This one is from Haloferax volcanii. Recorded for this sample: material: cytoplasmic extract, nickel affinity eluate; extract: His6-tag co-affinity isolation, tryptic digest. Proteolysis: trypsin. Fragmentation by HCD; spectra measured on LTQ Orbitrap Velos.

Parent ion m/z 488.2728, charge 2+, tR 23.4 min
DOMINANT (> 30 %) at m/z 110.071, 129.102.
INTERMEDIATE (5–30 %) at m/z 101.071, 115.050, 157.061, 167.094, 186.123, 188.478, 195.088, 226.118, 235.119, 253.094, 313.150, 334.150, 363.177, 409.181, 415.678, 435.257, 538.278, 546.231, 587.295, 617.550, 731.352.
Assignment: KETLDELK
Conf.: about even
Precursor neutral mass: 974.531 Da
Fragment ions: {"129.102": "y1-H2O+", "587.295": "b5+"}